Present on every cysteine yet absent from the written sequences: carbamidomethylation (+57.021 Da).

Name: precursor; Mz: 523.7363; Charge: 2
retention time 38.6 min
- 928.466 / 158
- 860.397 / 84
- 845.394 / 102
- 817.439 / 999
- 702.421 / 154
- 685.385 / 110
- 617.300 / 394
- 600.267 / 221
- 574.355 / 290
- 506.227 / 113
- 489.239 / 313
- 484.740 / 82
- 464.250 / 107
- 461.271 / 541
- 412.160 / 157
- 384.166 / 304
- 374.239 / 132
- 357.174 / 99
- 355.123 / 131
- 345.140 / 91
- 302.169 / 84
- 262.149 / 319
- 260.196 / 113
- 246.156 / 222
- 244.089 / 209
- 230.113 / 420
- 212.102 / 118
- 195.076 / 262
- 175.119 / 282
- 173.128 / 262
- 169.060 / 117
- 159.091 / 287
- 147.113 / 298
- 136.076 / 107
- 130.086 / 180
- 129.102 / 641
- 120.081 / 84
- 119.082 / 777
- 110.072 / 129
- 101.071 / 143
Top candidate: EGGWQNEAR
Match confidence: almost certain
Other candidates: nothing close
Modifications: none; Chemical formula: C43H63N15O16; Calculated mass: 1045.4577 Da; Precursor mass error: +0.3 ppm; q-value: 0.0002; Observed mass: 1045.458 Da; Stretches of unproven order: E1-G2, N6-E7
Ions assigned:
- 928.466 / 158 none
- 860.397 / 84 y7
- 845.394 / 102 none
- 817.439 / 999 none
- 702.421 / 154 none
- 685.385 / 110 none
- 617.300 / 394 y5
- 600.267 / 221 y5-NH3
- 574.355 / 290 none
- 506.227 / 113 none
- 489.239 / 313 y4
- 484.740 / 82 none
- 464.250 / 107 none
- 461.271 / 541 none
- 412.160 / 157 b4-H2O
- 384.166 / 304 none
- 374.239 / 132 none
- 357.174 / 99 none
- 355.123 / 131 none
- 345.140 / 91 none
- 302.169 / 84 none
- 262.149 / 319 none
- 260.196 / 113 none
- 246.156 / 222 y2
- 244.089 / 209 b3
- 230.113 / 420 none
- 212.102 / 118 none
- 195.076 / 262 none
- 175.119 / 282 y1
- 173.128 / 262 none
- 169.060 / 117 b2-H2O
- 159.091 / 287 W immonium
- 147.113 / 298 none
- 136.076 / 107 none
- 130.086 / 180 none
- 129.102 / 641 none
- 120.081 / 84 none
- 119.082 / 777 none
- 110.072 / 129 none
- 101.071 / 143 Q immonium
Further peaks fit a co-eluting peptide: TQDQISNIK/2 at m/z 523.78, with y1 147.113, b2 230.113, y2 260.196, b3 345.140, y3 374.239, y4 461.271, y5 574.355, y7 817.439

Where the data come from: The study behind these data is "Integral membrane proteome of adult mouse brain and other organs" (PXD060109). The origin of the sample is Mus musculus. Sample details: genotype: wild type; material: forebrain; extract: integral membrane fraction (carbonate-extracted); time: adult. The enzyme used for digestion was trypsin.